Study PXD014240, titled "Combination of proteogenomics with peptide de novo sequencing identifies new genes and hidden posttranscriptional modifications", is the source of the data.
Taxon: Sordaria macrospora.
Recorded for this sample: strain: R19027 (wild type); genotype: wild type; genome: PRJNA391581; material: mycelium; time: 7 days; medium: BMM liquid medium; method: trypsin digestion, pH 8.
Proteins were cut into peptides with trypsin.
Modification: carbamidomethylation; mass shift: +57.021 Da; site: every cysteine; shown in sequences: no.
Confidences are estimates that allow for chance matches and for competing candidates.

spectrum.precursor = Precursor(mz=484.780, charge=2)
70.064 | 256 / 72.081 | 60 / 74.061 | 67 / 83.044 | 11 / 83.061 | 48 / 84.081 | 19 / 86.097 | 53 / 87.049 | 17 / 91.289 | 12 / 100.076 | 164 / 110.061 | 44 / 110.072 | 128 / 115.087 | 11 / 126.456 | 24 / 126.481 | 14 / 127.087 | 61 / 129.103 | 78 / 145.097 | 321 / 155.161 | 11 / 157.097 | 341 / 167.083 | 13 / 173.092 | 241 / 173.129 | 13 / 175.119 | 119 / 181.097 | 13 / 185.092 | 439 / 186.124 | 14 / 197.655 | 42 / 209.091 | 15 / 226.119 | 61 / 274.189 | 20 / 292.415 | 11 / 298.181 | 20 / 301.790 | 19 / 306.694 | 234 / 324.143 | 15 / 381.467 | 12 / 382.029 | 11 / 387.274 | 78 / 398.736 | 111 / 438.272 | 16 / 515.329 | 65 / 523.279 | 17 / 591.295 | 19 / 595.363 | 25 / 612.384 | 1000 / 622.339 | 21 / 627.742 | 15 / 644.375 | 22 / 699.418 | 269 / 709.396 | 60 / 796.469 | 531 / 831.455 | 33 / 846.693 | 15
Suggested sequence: ATPSPQLVR
Confidence in the match: 99%
Modified residues: none; Elemental formula: C42H73N13O13; Intensity explained: 81%; Protein match: alanine--glyoxylate transaminase (SMACR_02504, A0A8S8ZFM6); Species: Sordaria macrospora; Precursor neutral mass: 967.545 Da; Peptide ends: one end was not made by the enzyme; Order not fixed by the main ion series: A1-T2
Matched peaks:
70.064,P immonium
72.081,V immonium
74.061,T immonium
86.097,L/I immonium
145.097,a2
157.097,internal PS-CO
167.083,internal PS-H2O
173.092,b2
175.119,y1
185.092,internal PS
226.119,internal PQ
274.189,y2
298.181,y5-NH3++
306.694,y5++
387.274,y3
398.736,y7++
438.272,internal PQLV
515.329,y4
595.363,y5-NH3
612.384,y5
699.418,y6
796.469,y7